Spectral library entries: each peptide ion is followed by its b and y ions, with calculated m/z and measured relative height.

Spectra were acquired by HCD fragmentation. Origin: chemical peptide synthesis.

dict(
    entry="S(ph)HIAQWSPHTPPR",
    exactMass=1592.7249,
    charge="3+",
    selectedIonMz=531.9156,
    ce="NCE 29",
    mzs=np.array([175.119, 272.172, 304.169, 305.065, 352.696, 369.224, 396.212, 418.149, 470.272, 489.186, 489.251, 553.281, 588.799, 607.331, 617.244, 645.341, 704.384, 791.416, 977.495]),
    intensities=np.array([180, 70, 180, 310, 820, 760, 150, 120, 800, 70, 260, 110, 520, 310, 160, 350, 1000, 310, 230]),
    annotation=["y_1", "y_2", "y_5++", "b_2", "y_6++", "y_3", "y_7++", "b_3", "y_4", "b_4", "y_8++", "y_9++", "y_10++", "y_5", "b_5", "y_11++", "y_6", "y_7", "y_8"]
)

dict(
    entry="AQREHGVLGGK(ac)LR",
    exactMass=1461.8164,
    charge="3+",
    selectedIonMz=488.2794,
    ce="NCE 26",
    mzs=np.array([175.119, 286.679, 288.203, 311.656, 340.167, 343.221, 389.701, 446.243, 458.309, 474.754, 485.247, 489.796, 503.265, 515.330, 572.352, 588.318, 622.306, 632.368, 644.860, 679.327, 685.436, 696.397, 778.395, 784.504, 841.525]),
    intensities=np.array([20, 10, 10, 140, 700, 130, 1000, 420, 20, 70, 20, 10, 10, 120, 880, 30, 90, 40, 10, 130, 750, 10, 140, 80, 100]),
    annotation=["y_1", "y_5++", "y_2", "b_5++", "b_6++", "y_6++", "b_7++", "b_8++", "y_3", "b_9++", "b_4", "y_9++", "b_10++", "y_4", "y_5", "b_11++", "b_5", "y_11++", "b_12++", "b_6", "y_6", "y_12++", "b_7", "y_7", "y_8"]
)

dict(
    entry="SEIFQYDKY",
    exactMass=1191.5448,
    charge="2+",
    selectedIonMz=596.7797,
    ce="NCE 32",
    mzs=np.array([182.081, 217.082, 310.176, 330.166, 425.203, 588.266, 716.325, 863.393, 976.477]),
    intensities=np.array([210, 1000, 230, 220, 150, 280, 160, 490, 230]),
    annotation=["y_1", "b_2", "y_2", "b_3", "y_3", "y_4", "y_5", "y_6", "y_7"]
)

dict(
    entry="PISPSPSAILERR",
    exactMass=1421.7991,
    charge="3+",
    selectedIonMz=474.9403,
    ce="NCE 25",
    mzs=np.array([166.114, 211.144, 298.176, 331.220, 471.280, 514.796, 563.322, 606.838, 663.380]),
    intensities=np.array([10, 100, 60, 10, 20, 20, 280, 1000, 200]),
    annotation=["y_2++", "b_2", "b_3", "y_2", "y_8++", "y_9++", "y_10++", "y_11++", "y_12++"]
)

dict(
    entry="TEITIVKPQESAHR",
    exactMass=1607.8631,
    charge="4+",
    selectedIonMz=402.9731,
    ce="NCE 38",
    mzs=np.array([156.593, 175.119, 231.098, 312.178, 344.182, 364.178, 383.215, 393.242, 412.704, 445.229, 470.247, 476.752, 526.286, 599.290, 657.382, 727.348, 824.401, 952.496, 1051.564]),
    intensities=np.array([30, 300, 300, 80, 20, 10, 70, 10, 350, 30, 210, 170, 30, 210, 20, 160, 1000, 100, 60]),
    annotation=["y_2++", "y_1", "b_2", "y_2", "b_3", "y_6++", "y_3", "b_7++", "y_7++", "b_4", "y_4", "y_8++", "y_9++", "y_5", "b_6", "y_6", "y_7", "y_8", "y_9"]
)

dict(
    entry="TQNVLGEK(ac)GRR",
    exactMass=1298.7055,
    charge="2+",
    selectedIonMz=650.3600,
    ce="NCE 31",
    mzs=np.array([175.119, 230.114, 344.156, 429.251, 443.225, 478.785, 535.807, 556.309, 558.347, 599.836, 744.411, 857.495, 1070.607, 1125.601]),
    intensities=np.array([540, 1000, 730, 60, 530, 70, 290, 60, 310, 100, 280, 320, 170, 400]),
    annotation=["y_1", "b_2", "b_3", "y_7++", "b_4", "y_8++", "y_9++", "b_5", "y_4", "y_10++", "y_6", "y_7", "y_9", "b_10"]
)

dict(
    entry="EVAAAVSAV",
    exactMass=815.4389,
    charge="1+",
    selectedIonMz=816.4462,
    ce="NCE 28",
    mzs=np.array([189.123, 229.118, 276.155, 300.155, 371.193, 375.224, 442.230, 446.261, 517.298, 541.298, 588.335, 628.330, 699.367]),
    intensities=np.array([30, 60, 60, 190, 350, 40, 1000, 30, 20, 380, 10, 130, 60]),
    annotation=["y_2", "b_2", "y_3", "b_3", "b_4", "y_4", "b_5", "y_5", "y_6", "b_6", "y_7", "b_7", "b_8"]
)